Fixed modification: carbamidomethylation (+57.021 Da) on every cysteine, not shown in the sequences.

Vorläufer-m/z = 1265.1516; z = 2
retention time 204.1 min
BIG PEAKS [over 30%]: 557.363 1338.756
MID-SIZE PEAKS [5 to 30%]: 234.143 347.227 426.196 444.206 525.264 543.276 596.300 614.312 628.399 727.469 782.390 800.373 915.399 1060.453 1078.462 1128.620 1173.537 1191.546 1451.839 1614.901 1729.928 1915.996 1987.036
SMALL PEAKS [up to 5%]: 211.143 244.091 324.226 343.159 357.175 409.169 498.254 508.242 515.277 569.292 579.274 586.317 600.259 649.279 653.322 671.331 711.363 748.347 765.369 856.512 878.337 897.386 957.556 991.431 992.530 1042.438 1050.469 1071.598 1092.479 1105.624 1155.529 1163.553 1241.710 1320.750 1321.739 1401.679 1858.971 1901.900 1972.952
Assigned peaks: 234.143 = y2; 347.227 = y3; 557.363 = y5; 628.399 = y6; 727.469 = y7; 856.512 = y8; 957.556 = y9; 1071.598 = y10; 1128.620 = y11; 1241.710 = y12; 1338.756 = y13; 1451.839 = y14; 1614.901 = y15; 1729.928 = y16; 1858.971 = y17; 1915.996 = y18; 1987.036 = y19; 444.206 = b5; 543.276 = b6; 614.312 = b7; 671.331 = b8; 800.373 = b9; 915.399 = b10; 1078.462 = b11; 1191.546 = b12; 1401.679 = b14; 1901.900 = b19; 1972.952 = b20; 1320.750 = y13-H2O; 1321.739 = y13-NH3; 426.196 = b5-H2O; 525.264 = b6-H2O; 596.300 = b7-H2O; 653.322 = b8-H2O; 897.386 = b10-H2O; 1060.453 = b11-H2O; 1173.537 = b12-H2O; 515.277 = a6; 586.317 = a7; 1050.469 = a11; 1163.553 = a12; 211.143 = int. LP; 244.091 = int. GGE; 324.226 = int. LPL; 343.159 = int. GGEV; 357.175 = int. LGGE
Likeliest peptide: SLGGEVAGEDYLPLGNTEVAPIISK
ID confidence: 99%
Formula: C112H181N27O39
Calculated monoisotopic mass: 2528.3010 Da
Intensity explained: 89%
Bond coverage: 18 of 24
Residues whose order the peaks leave open: S1-E5, P21-I22, S24-K25

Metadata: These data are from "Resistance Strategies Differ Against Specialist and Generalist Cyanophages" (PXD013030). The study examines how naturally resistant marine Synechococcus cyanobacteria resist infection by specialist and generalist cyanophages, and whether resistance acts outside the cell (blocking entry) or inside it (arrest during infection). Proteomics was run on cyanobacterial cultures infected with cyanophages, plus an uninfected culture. Sample details: organism: Synechococcus; treatment: cyanophage infection. Proteins were digested with trypsin. Tandem mass spectra were obtained on Q Exactive by means of HCD fragmentation.